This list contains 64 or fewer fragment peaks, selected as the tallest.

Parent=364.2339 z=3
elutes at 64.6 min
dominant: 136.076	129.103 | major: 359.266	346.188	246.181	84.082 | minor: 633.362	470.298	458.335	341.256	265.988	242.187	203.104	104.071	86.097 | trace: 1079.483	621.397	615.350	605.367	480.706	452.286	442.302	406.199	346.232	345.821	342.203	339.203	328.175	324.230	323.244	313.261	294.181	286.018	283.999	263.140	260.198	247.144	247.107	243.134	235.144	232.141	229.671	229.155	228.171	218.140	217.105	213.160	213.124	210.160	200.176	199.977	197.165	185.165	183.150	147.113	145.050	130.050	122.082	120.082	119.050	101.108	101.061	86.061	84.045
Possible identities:
#1 KVLEYVIKV: 0.99
Formula: C53H91N11O13 | Intensity explained: 60% | Cleavages seen: 6 of 8 | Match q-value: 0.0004 | From protein: Melanoma-associated antigen 1 (MAGEA1, P43355) | Residues: 278-286 | Taxon: Homo sapiens | Neutral mass: 1089.680 Da
Fragment assignments: 84.045 = immonium E-H2O, 84.082 = immonium K-NH3, 86.097 = immonium L/I, 101.108 = a(1), 136.076 = immonium Y, 185.165 = internal VL-CO, 200.176 = a(2), 210.160 = b(2)-H2O, 213.160 = internal VL, 228.171 = b(2), 229.155 = y(2)-NH3, 229.671 = y(4)²⁺, 235.144 = internal YV-CO, 242.187 = internal IK, 243.134 = internal LE, 246.181 = y(2), 263.140 = internal YV, 313.261 = a(3), 323.244 = b(3)-H2O, 324.230 = b(3)-NH3, 341.256 = b(3), 342.203 = internal VLE, 359.266 = y(3), 406.199 = internal LEY, 442.302 = a(4), 452.286 = b(4)-H2O, 458.335 = y(4), 470.298 = b(4), 605.367 = a(5), 615.350 = b(5)-H2O, 621.397 = y(5), 633.362 = b(5)

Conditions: Biological source: Homo sapiens. The analysis was done without digesting the sample with a protease. MS instrument: orbitrap.